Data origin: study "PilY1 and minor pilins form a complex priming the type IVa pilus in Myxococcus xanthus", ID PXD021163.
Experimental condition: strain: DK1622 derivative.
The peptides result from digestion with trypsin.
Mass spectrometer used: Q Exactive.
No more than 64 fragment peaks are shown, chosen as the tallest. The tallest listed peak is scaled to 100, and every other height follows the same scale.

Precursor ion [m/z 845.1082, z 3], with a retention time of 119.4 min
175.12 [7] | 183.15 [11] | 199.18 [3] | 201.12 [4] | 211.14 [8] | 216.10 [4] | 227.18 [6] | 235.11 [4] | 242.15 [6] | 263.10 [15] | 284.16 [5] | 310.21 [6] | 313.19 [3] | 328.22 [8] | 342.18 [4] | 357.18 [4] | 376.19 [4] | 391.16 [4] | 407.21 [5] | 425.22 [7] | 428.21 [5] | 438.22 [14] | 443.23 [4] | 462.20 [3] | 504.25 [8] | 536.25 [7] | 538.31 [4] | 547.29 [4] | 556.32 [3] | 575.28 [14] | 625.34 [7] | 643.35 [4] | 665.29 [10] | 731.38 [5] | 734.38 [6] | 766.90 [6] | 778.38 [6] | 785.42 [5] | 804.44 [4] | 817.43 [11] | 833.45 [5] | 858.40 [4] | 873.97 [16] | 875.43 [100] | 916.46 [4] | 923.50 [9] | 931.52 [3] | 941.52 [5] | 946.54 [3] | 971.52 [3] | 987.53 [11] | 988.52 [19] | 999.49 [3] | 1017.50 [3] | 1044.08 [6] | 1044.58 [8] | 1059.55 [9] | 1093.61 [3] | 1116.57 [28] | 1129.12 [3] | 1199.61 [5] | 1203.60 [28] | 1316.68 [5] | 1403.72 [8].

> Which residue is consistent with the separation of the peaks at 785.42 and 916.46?
With a residue mass of 131.04, methionine (M) matches the gap of 131.04.

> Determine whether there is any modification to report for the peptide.
No, there is none to report.

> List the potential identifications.
FDIGAAPIMTLSLSGALPIEEMTR [secure]

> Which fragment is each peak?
[(175.12, "y1"), (407.21, "y3"), (536.25, "y4"), (665.29, "y5"), (778.38, "y6"), (875.43, "y7"), (438.22, "y7(2+)"), (988.52, "y8"), (1059.55, "y9"), (1116.57, "y10"), (1203.60, "y11"), (1316.68, "y12"), (1403.72, "y13"), (263.10, "b2"), (376.19, "b3"), (504.25, "b5"), (575.28, "b6"), (785.42, "b8"), (916.46, "b9"), (1017.50, "b10"), (858.40, "y7-NH3"), (999.49, "b10-H2O"), (1199.61, "b12-H2O"), (235.11, "a2"), (547.29, "a6"), (183.15, "internal-PI-CO"), (201.12, "internal-LS"), (211.14, "internal-PI"), (216.10, "internal-SGA"), (242.15, "internal-IGA"), (313.19, "internal-IGAA"), (342.18, "internal-PIM"), (357.18, "internal-DIGA"), (443.23, "internal-PIMT"), (556.32, "internal-PIMTL"), (643.35, "internal-PIMTLS")]

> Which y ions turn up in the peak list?
y1, y3, y4, y5, y6, y7, y8, y9, y10, y11, y12 and y13.